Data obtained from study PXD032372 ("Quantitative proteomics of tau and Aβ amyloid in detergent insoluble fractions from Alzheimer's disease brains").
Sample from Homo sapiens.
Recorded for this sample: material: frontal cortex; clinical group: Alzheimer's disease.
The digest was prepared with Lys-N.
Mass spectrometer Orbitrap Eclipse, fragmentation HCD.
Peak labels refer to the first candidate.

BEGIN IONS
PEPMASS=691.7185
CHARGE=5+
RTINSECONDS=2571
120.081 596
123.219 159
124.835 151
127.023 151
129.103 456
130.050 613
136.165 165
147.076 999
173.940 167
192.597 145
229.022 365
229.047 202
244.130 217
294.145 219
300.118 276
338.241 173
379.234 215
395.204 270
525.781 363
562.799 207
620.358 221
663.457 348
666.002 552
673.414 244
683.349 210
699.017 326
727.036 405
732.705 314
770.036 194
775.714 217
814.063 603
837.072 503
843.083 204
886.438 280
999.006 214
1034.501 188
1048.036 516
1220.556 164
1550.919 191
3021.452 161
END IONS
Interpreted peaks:
  147.076 y1
  294.145 y2
  395.204 b3
  525.781 b9++
  666.002 b19+++
  1048.036 b20++
  699.017 b20+++
  732.705 b21+++
  775.714 b22+++
  814.063 b23+++
  843.083 b24+++
  130.050 y1-NH3
  244.130 int KD
  120.081 immonium F
Interpretation: KEHPTTKDITGGSEERGATVTEDSETSTESFQ, probability 90%
Modifications: none
Error: -2.7 ppm
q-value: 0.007
Protein: Ankyrin-2 (ANK2, Q01484)
Location: 2277-2308
Measured neutral mass: 3453.556 Da
Order taken from the database: K1-H3, P4-I9, T10-T19, E25-S30